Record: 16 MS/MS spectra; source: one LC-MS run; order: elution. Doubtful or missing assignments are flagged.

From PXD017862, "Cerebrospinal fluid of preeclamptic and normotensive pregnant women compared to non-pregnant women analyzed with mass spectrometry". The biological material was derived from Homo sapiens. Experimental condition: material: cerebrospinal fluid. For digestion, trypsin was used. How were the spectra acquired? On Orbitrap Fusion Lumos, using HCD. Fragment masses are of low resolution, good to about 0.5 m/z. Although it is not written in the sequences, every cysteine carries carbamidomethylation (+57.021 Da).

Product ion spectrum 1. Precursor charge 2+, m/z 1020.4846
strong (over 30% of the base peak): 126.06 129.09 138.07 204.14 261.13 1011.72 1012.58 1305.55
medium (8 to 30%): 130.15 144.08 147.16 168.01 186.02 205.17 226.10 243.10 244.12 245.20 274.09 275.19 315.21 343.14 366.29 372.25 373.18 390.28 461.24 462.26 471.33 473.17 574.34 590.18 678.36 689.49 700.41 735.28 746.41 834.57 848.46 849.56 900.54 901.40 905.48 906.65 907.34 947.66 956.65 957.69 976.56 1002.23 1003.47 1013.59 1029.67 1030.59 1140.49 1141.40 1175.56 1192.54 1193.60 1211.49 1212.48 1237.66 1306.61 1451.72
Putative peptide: unidentified

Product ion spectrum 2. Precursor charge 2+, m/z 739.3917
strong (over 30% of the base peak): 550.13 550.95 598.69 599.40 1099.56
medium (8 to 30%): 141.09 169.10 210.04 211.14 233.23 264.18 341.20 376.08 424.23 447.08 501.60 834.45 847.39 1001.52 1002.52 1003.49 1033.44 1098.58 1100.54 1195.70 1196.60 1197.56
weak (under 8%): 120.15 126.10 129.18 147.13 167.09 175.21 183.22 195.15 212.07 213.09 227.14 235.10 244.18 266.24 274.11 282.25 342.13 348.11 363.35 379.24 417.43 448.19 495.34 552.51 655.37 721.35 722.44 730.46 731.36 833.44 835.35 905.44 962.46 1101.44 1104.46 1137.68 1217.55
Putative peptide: APLPPPAPSQFQ(+0.98)AR (50%) or APLPPPAPSQ(+0.98)FQAR (45%)
Positional isomers that this scan does not fully resolve.
Interpreted peaks for the leading candidate: {"y1": 175.21, "y7": 834.45, "y8": 905.44, "y9": 1002.52, "y10": 1099.56, "y10 2+": 550.13, "y11": 1196.60, "y11 2+": 598.69, "y12 2+": 655.37, "b2": 169.10, "b3": 282.25, "b4": 379.24, "b3-H2O": 264.18, "a2": 141.09, "p-H2O 2+": 730.46, "imm(F)": 120.15, "y7 M+1": 835.35, "y9 M+1": 1003.49, "y10 M+1": 1100.54, "y11 M+1": 1197.56}

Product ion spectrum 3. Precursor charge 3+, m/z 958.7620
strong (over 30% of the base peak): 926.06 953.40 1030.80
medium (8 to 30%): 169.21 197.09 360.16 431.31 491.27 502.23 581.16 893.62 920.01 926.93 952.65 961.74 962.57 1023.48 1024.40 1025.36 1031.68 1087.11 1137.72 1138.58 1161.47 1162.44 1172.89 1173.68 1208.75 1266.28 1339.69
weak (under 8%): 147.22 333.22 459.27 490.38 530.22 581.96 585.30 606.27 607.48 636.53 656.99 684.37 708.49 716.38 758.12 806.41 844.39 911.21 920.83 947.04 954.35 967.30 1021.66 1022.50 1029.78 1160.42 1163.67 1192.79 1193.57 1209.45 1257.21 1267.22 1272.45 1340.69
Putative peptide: VPFDAATLHTSTAMAAQHGMDDDGTGQ(+0.98)K (95%)
Mods: deamidation on Q27 | Calculated monoisotopic mass: 2873.2596 Da | Precursor mass error: +1.6 ppm | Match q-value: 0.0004
Interpreted peaks: {"y1": 147.22, "y3": 333.22, "y5": 491.27, "y6": 606.27, "y9": 967.30, "y10": 1024.40, "y11": 1161.47, "y11 2+": 581.16, "y14 2+": 716.38, "y19 2+": 961.74, "y20 2+": 1030.80, "y21 2+": 1087.11, "y22 2+": 1137.72, "y23 2+": 1172.89, "y24 2+": 1208.75, "y25 2+": 1266.28, "y26 2+": 1339.69, "y26 3+": 893.62, "b2": 197.09, "b4": 459.27, "b5": 530.22, "b13 2+": 656.99, "b15 2+": 758.12, "b23 2+": 1192.79, "y12-NH3": 1272.45, "y25-H2O 2+": 1257.21, "b7-H2O": 684.37, "a2": 169.21, "a4": 431.31, "a5": 502.23, "b18 2+ or y27 3+": 926.06, "y10 M+1": 1025.36, "y11 M+1": 1162.44}

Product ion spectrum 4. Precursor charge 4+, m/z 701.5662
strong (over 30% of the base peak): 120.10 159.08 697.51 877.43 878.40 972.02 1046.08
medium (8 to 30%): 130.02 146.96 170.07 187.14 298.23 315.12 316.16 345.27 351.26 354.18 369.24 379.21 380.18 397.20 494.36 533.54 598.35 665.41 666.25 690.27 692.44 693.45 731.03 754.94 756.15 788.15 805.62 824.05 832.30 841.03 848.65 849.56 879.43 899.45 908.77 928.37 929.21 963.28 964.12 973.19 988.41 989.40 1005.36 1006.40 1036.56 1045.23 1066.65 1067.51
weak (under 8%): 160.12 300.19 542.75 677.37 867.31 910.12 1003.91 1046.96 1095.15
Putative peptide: WQQ(+0.98)GNVFSCSVMHEALHNHYTQ(+0.98)K (30%) or WQQGN(+0.98)VFSCSVMHEALHNHYTQ(+0.98)K (20%) or WQQGNVFSCSVMHEALHN(+0.98)HYTQ(+0.98)K (10%) or WQ(+0.98)QGNVFSCSVMHEALHNHYTQ(+0.98)K (10%)
Positional isomers that this scan does not fully resolve.
Interpreted peaks for the leading candidate: {"y1": 146.96, "y5": 677.37, "y11 2+": 690.27, "y14 2+": 848.65, "y16 2+": 972.02, "y18 2+": 1095.15, "b2": 315.12, "y7 or y15 2+": 928.37, "imm(F)": 120.10, "imm(W)": 159.08}

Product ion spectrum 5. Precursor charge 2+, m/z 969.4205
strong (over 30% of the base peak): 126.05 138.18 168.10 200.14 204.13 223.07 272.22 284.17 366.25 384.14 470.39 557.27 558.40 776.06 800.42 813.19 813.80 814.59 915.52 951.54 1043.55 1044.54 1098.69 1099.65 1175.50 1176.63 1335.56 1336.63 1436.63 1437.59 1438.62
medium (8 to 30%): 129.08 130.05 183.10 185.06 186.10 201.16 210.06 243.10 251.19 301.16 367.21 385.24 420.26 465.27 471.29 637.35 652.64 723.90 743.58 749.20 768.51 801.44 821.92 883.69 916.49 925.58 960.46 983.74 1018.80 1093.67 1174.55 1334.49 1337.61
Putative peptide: AQTTVTCMEN(+0.98)GWSPTPR as its M+1 isotope (50%) or AQ(+0.98)TTVTCMEN(+0.98)GWSPTPR (5%)
Deamidation and a 13C precursor both add about 1 Da.
Interpreted peaks for the leading candidate: {"y2": 272.22, "y4": 470.39, "y5": 557.27, "y6": 743.58, "y7": 800.42, "y8": 915.52, "y9": 1044.54, "y10": 1175.50, "y11": 1335.56, "y12": 1436.63, "y13 2+": 768.51, "b2": 200.14, "b3": 301.16, "b2-NH3": 183.10, "b3-NH3": 284.17, "b4-H2O": 384.14, "y4 M+1": 471.29, "y7 M+1": 801.44, "y8 M+1": 916.49, "y11 M+1": 1336.63}

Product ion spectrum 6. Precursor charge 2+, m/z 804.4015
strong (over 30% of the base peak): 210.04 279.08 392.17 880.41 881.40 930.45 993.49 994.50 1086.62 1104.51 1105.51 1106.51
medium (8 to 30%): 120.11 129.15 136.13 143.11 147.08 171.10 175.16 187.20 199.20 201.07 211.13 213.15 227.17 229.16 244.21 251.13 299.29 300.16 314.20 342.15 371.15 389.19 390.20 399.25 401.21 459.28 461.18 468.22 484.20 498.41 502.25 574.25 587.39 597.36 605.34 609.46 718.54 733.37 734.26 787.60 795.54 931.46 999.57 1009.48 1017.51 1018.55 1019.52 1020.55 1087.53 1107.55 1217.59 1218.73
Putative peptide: IDGDTIIFSNVQ(+0.98)ER (65%) or IDGDTIIFSN(+0.98)VQER (30%)
Positional isomers that this scan does not fully resolve.
Interpreted peaks for the leading candidate: {"y1": 175.16, "y6": 733.37, "y7": 880.41, "y8": 993.49, "b2": 229.16, "b4": 401.21, "b5": 502.25, "b5-H2O": 484.20, "b6-H2O": 597.36, "a2": 201.07, "a6": 587.39, "p-H2O 2+": 795.54, "imm(F)": 120.11, "y7 M+1": 881.40, "y8 M+1": 994.50}

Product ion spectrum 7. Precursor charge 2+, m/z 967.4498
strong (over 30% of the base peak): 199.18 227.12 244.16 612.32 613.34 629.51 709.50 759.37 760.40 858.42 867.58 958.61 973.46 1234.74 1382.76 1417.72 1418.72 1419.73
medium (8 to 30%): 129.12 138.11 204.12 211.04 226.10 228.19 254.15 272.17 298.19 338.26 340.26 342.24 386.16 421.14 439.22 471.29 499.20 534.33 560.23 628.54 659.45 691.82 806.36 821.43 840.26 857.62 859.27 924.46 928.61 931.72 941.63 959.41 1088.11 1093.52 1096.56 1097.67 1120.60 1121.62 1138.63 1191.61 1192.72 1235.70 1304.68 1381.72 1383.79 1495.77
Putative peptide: GSVGSEPQ(+0.98)AFDVFPENPR (95%)
Mods: deamidation on Q8 | Calculated monoisotopic mass: 1932.8854 Da | Precursor mass error: -0.2 ppm | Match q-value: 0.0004
Interpreted peaks: {"y2": 272.17, "y3": 386.16, "y5": 612.32, "y6": 759.37, "y7": 858.42, "y8": 973.46, "y9": 1120.60, "y10": 1191.61, "y12": 1417.72, "y12 2+": 709.50, "b3": 244.16, "y2-H2O": 254.15, "b3-H2O": 226.10, "b6-H2O": 499.20, "b13-H2O": 1304.68, "p-H2O 2+": 958.61, "y5 M+1": 613.34, "y6 M+1": 760.40, "y7 M+1": 859.27, "y10 M+1": 1192.72, "y12 M+1": 1418.72}

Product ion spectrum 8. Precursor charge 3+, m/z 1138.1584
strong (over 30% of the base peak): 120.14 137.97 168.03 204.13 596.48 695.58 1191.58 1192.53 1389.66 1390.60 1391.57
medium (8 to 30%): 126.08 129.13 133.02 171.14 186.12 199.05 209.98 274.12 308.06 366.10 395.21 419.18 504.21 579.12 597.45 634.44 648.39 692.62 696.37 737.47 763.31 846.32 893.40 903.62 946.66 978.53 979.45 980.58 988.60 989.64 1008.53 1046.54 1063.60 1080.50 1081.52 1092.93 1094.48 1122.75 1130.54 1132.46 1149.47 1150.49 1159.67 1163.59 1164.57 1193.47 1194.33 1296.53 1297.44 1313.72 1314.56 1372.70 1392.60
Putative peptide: YSFLHDSQ(+0.98)TSFCFSDSIPTPSNMEETQQK (85%)
Mods: deamidation on Q8 | Calculated monoisotopic mass: 3411.4548 Da | Precursor mass error: -0.4 ppm | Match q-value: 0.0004
Interpreted peaks: {"y7": 893.40, "y9": 1094.48, "y10": 1191.58, "y10 2+": 596.48, "y12": 1389.66, "y12 2+": 695.58, "b5": 648.39, "b6": 763.31, "b8": 979.45, "b9": 1080.50, "b11": 1314.56, "b24 2+": 1390.60, "y1-H2O": 129.13, "b10-H2O": 1149.47, "b11-H2O": 1296.53, "b15-H2O 2+": 903.62, "y4 or y8 2+": 504.21, "p-H2O 3+": 1132.46, "imm(F)": 120.14, "b8 M+1": 980.58, "b9 M+1": 1081.52, "b11-H2O M+1": 1297.44}

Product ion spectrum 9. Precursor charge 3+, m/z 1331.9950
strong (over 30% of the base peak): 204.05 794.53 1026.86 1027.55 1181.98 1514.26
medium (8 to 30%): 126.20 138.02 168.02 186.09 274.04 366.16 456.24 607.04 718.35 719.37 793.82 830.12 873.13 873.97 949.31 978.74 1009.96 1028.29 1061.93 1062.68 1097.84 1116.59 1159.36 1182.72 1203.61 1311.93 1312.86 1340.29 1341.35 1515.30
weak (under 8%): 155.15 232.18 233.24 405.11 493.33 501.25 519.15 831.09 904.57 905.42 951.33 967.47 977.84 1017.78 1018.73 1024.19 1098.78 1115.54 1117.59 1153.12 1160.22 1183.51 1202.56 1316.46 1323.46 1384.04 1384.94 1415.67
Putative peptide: GPYSNPYSTPYSGPYPAAAPPLSAPNYPTISRPLICR as its M+1 isotope (60%) or GPYSNPYSTPYSGPYPAAAPPLSAPN(+0.98)YPTISRPLICR (20%)
Deamidation and a 13C precursor both add about 1 Da.
Interpreted peaks for the leading candidate: {"y2 2+": 168.02, "y9": 1115.54, "y10 2+": 607.04, "y13 2+": 793.82, "y15 2+": 873.13, "y18 2+": 1026.86, "y19 2+": 1061.93, "y20 2+": 1097.84, "y22 2+": 1181.98, "y24 2+": 1311.93, "y25 2+": 1340.29, "y26 2+": 1384.04, "y28 2+": 1514.26, "y28 3+": 1009.96, "b2": 155.15, "b4": 405.11, "b5": 519.15, "b9": 967.47, "y18-H2O 2+": 1017.78, "b5-H2O": 501.25, "b9-H2O": 949.31, "y32 3+ or b23-H2O 2+": 1159.36}

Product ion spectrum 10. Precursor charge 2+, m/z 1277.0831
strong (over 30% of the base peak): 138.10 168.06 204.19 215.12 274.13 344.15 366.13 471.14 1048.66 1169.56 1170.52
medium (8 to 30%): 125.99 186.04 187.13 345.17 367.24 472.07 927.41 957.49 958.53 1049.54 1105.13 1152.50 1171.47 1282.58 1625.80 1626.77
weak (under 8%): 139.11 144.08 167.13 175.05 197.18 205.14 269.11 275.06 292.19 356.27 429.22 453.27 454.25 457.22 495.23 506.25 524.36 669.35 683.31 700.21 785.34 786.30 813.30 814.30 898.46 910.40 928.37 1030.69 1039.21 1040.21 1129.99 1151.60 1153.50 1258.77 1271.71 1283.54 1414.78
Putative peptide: TLEIPGNSDPN(+0.98)MIPDGDFNSYVR as its M+1 isotope (85%)
Mods: deamidation on N11 | Calculated monoisotopic mass: 2551.1537 Da
Interpreted peaks: {"y1": 175.05, "y2": 274.13, "y4": 524.36, "y6": 785.34, "y8": 957.49, "y10": 1169.56, "y11": 1282.58, "y14": 1625.80, "y14 2+": 813.30, "y19 2+": 1048.66, "y20 2+": 1105.13, "b2": 215.12, "b3": 344.15, "b4": 457.22, "b9": 927.41, "y4-H2O": 506.25, "y10-H2O": 1151.60, "y10-NH3": 1152.50, "b2-H2O": 197.18, "b9-NH3": 910.40, "a4": 429.22, "b9 M+1": 928.37, "y8 M+1": 958.53, "y10-NH3 M+1": 1153.50, "y11 M+1": 1283.54, "y14 M+1": 1626.77}

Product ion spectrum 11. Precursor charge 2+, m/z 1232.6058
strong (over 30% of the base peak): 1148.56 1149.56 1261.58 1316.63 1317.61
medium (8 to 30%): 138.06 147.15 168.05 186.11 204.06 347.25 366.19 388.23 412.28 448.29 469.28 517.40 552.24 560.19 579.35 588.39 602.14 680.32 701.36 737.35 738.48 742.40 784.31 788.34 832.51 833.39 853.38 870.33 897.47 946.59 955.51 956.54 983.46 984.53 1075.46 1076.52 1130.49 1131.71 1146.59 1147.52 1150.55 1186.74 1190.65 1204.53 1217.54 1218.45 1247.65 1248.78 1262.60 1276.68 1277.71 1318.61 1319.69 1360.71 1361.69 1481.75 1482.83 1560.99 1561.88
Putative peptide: KAFCSFQ(+0.98)IYAVPWQGTMTLSK (60%)
Interpreted peaks: {"y1": 147.15, "y4": 448.29, "y5": 579.35, "y6": 680.32, "y7": 737.35, "y10": 1148.56, "y11": 1247.65, "y13": 1481.75, "b7": 870.33, "b8": 983.46, "b9": 1146.59, "b10": 1217.54, "b11": 1316.63, "b7-NH3": 853.38, "a8": 955.51, "y3 or b3": 347.25, "y7 M+1": 738.48, "b8 M+1": 984.53, "b9 M+1": 1147.52, "y10 M+1": 1149.56, "y11 M+1": 1248.78, "b11 M+1": 1317.61, "y13 M+1": 1482.83}

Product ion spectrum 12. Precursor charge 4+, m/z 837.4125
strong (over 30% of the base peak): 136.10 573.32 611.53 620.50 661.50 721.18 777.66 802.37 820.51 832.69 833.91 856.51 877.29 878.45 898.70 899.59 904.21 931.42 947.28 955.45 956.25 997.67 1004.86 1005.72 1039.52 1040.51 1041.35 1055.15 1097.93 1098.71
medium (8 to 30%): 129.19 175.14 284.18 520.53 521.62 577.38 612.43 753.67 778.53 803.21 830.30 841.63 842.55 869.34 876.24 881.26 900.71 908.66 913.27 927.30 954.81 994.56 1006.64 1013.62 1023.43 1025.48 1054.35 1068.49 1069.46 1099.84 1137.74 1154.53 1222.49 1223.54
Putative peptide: RM(+15.99)PCAEDYLSVVLNQ(+0.98)LCVLHEKTPVSDR (45%) or RM(+15.99)PCAEDYLSVVLN(+0.98)QLCVLHEKTPVSDR (35%) or R(+0.98)M(+15.99)PCAEDYLSVVLNQLCVLHEKTPVSDR (5%)
Positional isomers that this scan does not fully resolve.
Interpreted peaks for the leading candidate: {"y1": 175.14, "y5": 573.32, "y7": 802.37, "y8": 931.42, "y9": 1068.49, "y13 2+": 777.66, "y16 2+": 955.45, "y17 2+": 1004.86, "y19 2+": 1097.93, "y20 2+": 1154.53, "b7": 876.24, "b8": 1039.52, "b8 2+": 520.53, "b10 2+": 620.50, "b10-NH3": 1222.49, "a1": 129.19, "imm(Y)": 136.10, "y7 M+1": 803.21, "b10-NH3 M+1": 1223.54}

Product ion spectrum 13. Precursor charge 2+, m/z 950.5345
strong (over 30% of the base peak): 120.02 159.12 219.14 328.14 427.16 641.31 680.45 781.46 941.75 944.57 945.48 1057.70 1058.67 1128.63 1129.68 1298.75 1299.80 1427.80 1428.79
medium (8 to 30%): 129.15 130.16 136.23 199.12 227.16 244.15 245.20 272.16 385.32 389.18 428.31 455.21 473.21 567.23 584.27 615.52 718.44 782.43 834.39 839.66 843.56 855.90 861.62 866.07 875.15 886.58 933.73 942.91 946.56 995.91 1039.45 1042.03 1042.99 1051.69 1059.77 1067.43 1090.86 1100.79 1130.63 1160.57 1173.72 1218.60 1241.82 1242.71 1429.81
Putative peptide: Q(+0.98)PFVQ(+0.98)GLALYTPVVLPR (98%)
Mods: deamidation on Q1 and deamidation on Q5 | Calculated monoisotopic mass: 1899.0506 Da | Precursor mass error: +2.0 ppm | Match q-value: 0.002
Interpreted peaks: {"y2": 272.16, "y3": 385.32, "y6": 680.45, "y7": 781.46, "y8": 944.57, "y9": 1057.70, "y10": 1128.63, "y11": 1241.82, "y12": 1298.75, "y13": 1427.80, "b2": 227.16, "b4": 473.21, "b8": 843.56, "b4-H2O": 455.21, "b5-H2O": 584.27, "b6-H2O": 641.31, "a2": 199.12, "p-H2O 2+": 941.75, "imm(F)": 120.02, "imm(Y)": 136.23, "y7 M+1": 782.43, "y8 M+1": 945.48, "y9 M+1": 1058.67, "y10 M+1": 1129.68, "y11 M+1": 1242.71, "y13 M+1": 1428.79}

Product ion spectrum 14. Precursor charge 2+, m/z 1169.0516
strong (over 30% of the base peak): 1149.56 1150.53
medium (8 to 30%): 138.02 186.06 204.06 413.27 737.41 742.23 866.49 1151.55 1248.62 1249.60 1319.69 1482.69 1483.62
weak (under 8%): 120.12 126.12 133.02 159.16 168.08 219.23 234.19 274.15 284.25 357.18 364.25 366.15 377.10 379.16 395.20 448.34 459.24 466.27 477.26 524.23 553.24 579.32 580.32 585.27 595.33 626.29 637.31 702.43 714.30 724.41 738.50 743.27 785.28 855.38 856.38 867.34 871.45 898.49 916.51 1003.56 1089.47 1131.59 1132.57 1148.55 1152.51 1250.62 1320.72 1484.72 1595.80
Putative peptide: AFCSFQ(+0.98)IYAVPWQ(+0.98)GTMTLSK (99%)
Mods: deamidation on Q6 and deamidation on Q13 | Calculated monoisotopic mass: 2336.0857 Da | Precursor mass error: +1.2 ppm | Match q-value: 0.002
Interpreted peaks: {"y2": 234.19, "y4": 448.34, "y5": 579.32, "y7": 737.41, "y8": 866.49, "y10": 1149.56, "y11": 1248.62, "y12": 1319.69, "y13": 1482.69, "y14": 1595.80, "b2": 219.23, "b3": 379.16, "b4": 466.27, "b6": 742.23, "b7": 855.38, "b9": 1089.47, "y10-H2O": 1131.59, "b5-H2O": 595.33, "b6-H2O": 724.41, "a5": 585.27, "a6": 714.30, "imm(F)": 120.12, "imm(W)": 159.16, "y7 M+1": 738.50, "b6 M+1": 743.27, "b7 M+1": 856.38, "y8 M+1": 867.34, "y10 M+1": 1150.53, "y11 M+1": 1249.60, "y12 M+1": 1320.72, "y13 M+1": 1483.62}

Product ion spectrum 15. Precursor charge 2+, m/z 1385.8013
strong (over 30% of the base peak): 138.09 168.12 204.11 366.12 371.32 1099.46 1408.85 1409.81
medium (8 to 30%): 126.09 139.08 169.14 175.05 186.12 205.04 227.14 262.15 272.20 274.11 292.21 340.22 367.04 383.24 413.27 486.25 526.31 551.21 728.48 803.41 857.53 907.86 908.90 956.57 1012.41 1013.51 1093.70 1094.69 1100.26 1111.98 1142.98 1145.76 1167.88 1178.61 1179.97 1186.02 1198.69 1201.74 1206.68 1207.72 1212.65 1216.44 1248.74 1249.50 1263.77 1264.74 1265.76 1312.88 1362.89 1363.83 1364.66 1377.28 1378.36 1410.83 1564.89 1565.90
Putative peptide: LLLFSPSVVHLGVPLSVGVQLQ(+0.98)DVPR (90%) or LLLFSPSVVHLGVPLSVGVQ(+0.98)LQDVPR (10%)
Positional isomers that this scan does not fully resolve.
Mods: deamidation on Q22 | Calculated monoisotopic mass: 2769.5793 Da | Precursor mass error: +3.2 ppm | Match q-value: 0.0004
Interpreted peaks for the leading candidate: {"y1": 175.05, "y2": 272.20, "y3": 371.32, "y4": 486.25, "y6": 728.48, "y11": 1198.69, "y13": 1408.85, "y15": 1564.89, "y21 2+": 1099.46, "y23 2+": 1216.44, "b2": 227.14, "b3": 340.22, "b8": 857.53, "b9": 956.57, "b10": 1093.70, "b11": 1206.68, "b12": 1263.77, "b13": 1362.89, "b12 M+1": 1264.74, "y13 M+1": 1409.81, "y15 M+1": 1565.90}

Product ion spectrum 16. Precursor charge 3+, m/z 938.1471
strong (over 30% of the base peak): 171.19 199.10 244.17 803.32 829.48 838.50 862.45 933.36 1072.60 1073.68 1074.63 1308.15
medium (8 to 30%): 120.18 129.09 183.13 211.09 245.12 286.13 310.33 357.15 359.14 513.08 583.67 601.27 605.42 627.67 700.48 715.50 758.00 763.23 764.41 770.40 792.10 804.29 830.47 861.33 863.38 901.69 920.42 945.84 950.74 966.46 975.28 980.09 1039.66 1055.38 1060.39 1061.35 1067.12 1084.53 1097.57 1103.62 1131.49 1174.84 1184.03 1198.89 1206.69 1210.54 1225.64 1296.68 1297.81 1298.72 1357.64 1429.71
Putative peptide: VVSMDEN(+0.98)FHPLNELIPLVYIQDPK as its M+1 isotope (75%) or VVSMDENFHPLNELIPLVYIQ(+0.98)DPK as its M+1 isotope (5%) or VVSMDEN(+0.98)FHPLN(+0.98)ELIPLVYIQDPK (5%)
Interpreted peaks for the leading candidate: {"y2": 244.17, "y3": 359.14, "y6": 763.23, "y7": 862.45, "y9": 1072.60, "y11": 1298.72, "b2": 199.10, "b3": 286.13, "b9": 1060.39, "y1-H2O": 129.09, "y18-H2O 2+": 1067.12, "b17-H2O 2+": 966.46, "b19-H2O 2+": 1097.57, "a2": 171.19, "imm(F)": 120.18, "y7 M+1": 863.38}